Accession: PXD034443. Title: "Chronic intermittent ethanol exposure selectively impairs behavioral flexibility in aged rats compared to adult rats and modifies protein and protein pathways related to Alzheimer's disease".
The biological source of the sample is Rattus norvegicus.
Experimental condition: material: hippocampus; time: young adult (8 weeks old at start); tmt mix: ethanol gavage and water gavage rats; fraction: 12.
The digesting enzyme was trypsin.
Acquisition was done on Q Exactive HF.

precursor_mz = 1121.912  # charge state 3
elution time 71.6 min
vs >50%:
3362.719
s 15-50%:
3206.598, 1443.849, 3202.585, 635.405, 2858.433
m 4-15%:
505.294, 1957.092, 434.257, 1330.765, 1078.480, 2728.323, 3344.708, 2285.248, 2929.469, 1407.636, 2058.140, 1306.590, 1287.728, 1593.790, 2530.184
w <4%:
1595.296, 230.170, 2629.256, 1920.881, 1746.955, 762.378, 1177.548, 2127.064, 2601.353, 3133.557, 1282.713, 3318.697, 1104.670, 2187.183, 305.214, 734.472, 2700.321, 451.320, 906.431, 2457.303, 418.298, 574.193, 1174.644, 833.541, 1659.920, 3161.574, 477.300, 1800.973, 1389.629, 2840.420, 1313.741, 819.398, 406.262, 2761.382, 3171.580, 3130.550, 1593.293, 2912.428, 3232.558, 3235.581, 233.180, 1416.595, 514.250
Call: [TMTpro]-EAPC[Carbamidomethyl]GSGDVETPLSTDIPERDVVPSK[TMTpro]
Conf.: 99%
Share of listed intensity explained: 37%; Bond coverage: 18 of 25; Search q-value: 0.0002; Precursor neutral mass: 3362.714 Da; Residues the ladder does not order: P3-C4, G7-D8, P12-L13, T15-D16, P18-E19, R20-D21, P24-S25
Fragment annotation: 451.32: y1; 635.41: y3; 734.47: y4; 833.54: y5; 1104.67: y7; 1330.77: y9; 1443.85: y10; 1659.92: y12; 1746.96: y13; 1957.09: y15; 2058.14: y16; 2187.18: y17; 434.26: b1; 505.29: b2; 762.38: b4; 819.40: b5; 906.43: b6; 1078.48: b8; 1177.55: b9; 1306.59: b10; 1407.64: b11; 1920.88: b16; 1313.74: y9-NH3; 1389.63: b11-H2O; 406.26: a1; 477.30: a2; 514.25: PLSTD internal; 574.19: PC[Carbamidomethyl]GSGD internal; 305.21: whole tag